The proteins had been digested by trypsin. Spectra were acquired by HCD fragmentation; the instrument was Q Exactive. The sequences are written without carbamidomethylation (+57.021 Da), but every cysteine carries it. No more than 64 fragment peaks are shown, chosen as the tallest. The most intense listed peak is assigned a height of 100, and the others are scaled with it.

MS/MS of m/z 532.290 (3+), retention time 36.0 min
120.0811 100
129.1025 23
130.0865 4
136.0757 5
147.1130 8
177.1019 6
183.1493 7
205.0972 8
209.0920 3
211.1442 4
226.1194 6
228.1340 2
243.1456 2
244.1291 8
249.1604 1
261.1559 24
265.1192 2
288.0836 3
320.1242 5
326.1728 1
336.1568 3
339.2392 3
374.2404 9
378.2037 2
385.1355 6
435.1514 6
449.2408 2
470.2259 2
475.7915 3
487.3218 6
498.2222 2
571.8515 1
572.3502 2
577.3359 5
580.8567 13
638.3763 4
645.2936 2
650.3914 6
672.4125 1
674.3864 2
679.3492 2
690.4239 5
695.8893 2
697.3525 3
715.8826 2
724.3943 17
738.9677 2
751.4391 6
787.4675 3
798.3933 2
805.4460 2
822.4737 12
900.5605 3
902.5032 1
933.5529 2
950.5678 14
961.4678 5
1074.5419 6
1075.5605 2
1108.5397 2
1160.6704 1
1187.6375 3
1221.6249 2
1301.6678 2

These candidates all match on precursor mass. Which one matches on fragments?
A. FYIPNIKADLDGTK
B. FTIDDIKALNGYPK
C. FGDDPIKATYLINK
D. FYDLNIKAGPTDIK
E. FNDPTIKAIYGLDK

Which one? C, FGDDPIKATYLINK.

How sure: 99%
Peak annotations: y1 at 147.1130, y2 at 261.1559, y3 at 374.2404, y4 at 487.3218, y5 at 650.3914, y6 at 751.4391, y7 at 822.4737, y8 at 950.5678, y8(2+) at 475.7915, y10(2+) at 580.8567, y11(2+) at 638.3763, y12(2+) at 695.8893, y13(2+) at 724.3943, b2 at 205.0972, b3 at 320.1242, b4 at 435.1514, b6 at 645.2936, b10 at 1108.5397, b11 at 1221.6249, y1-H2O at 129.1025, y1-NH3 at 130.0865, y2-H2O at 243.1456, y2-NH3 at 244.1291, y7-NH3 at 805.4460, y8-NH3 at 933.5529, y10-H2O(2+) at 571.8515, y10-NH3(2+) at 572.3502, a2 at 177.1019, internal-PI-CO at 183.1493, internal-PI at 211.1442, internal-IN at 228.1340, internal-TY at 265.1192, internal-GDD at 288.0836, internal-DPI at 326.1728, internal-ATY at 336.1568, internal-PIK at 339.2392, internal-TYL at 378.2037, internal-GDDP at 385.1355, internal-ATYL at 449.2408, internal-PIKATY at 674.3864, imm. F at 120.0811, imm. Y at 136.0757